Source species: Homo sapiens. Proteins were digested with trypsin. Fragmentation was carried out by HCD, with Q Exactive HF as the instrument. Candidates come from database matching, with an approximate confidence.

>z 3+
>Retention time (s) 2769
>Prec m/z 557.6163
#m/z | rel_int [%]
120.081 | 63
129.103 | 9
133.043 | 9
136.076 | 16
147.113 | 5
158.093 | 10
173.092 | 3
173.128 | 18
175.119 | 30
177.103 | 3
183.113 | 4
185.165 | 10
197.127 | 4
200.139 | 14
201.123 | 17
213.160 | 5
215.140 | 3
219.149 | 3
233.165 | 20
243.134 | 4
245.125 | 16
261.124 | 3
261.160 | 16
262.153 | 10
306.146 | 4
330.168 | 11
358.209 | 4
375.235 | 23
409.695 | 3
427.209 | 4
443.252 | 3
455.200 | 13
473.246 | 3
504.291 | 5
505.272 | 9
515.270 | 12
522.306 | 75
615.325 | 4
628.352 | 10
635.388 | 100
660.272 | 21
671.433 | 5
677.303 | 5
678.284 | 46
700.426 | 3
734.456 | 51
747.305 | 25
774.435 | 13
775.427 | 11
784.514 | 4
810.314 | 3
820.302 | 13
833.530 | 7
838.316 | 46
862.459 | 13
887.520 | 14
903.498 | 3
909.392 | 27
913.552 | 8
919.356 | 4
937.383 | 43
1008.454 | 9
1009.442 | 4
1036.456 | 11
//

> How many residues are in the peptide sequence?
13 residues in total.

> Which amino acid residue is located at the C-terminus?
Arginine [R].

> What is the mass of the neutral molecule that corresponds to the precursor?
M = (m/z − 1.00728) × 3 = 1669.827 Da.

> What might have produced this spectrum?
1) ENRYDC(+57.02)VVLFLSR, 99%

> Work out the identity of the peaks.
120.08 [F immonium]; 133.04 [C(cam) immonium]; 136.08 [Y immonium]; 158.09 [y1-NH3]; 173.13 [int. LS-CO]; 175.12 [y1]; 183.11 [int. LS-H2O]; 185.17 [int. VL-CO]; 201.12 [int. LS]; 213.16 [int. VL]; 233.17 [int. LF-CO]; 245.13 [y2-NH3]; 261.16 [int. LF]; 262.15 [y2]; 358.21 [y3-NH3]; 375.24 [y3]; 504.29 [y4-H2O]; 505.27 [y4-NH3]; 522.31 [y4]; 635.39 [y5]; 660.27 [b5-H2O]; 678.28 [b5]; 734.46 [y6]; 820.30 [b6-H2O]; 833.53 [y7]; 838.32 [b6]; 909.39 [a7]; 937.38 [b7]; 1008.45 [a8]; 1036.46 [b8]